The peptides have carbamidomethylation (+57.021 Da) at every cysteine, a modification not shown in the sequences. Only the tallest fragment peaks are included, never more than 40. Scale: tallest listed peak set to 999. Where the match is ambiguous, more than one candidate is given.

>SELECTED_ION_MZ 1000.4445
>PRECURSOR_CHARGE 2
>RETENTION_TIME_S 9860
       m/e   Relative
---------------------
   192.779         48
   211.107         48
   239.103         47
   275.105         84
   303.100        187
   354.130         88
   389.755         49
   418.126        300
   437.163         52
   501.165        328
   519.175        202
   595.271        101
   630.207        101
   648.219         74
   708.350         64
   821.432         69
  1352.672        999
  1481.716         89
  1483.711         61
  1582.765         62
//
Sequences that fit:
1) (+26)-M(ox)EDTEPFSAELLSAMMR, about even
Observed mass: 1998.874 Da
Ion assignments:
239.103: b2-CH4SO
275.105: a2
303.100: b2
354.130: b3-CH4SO
418.126: b3
501.165: b4-H2O
519.175: b4
595.271: y5
630.207: b5-H2O
648.219: b5
708.350: y6
821.432: y7
1352.672: y12
1481.716: y13
1582.765: y14

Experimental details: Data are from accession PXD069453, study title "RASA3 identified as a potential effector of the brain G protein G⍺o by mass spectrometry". The sample was taken from Mus musculus. Experimental condition: material: whole brain lysate immunoprecipitate; treatment: anti-Gαo IP, GTPγS; dose: 100 µM nucleotide; extract: gel plug in-gel tryptic digest. Cleaved with trypsin. The measurements were made on Q Exactive Plus.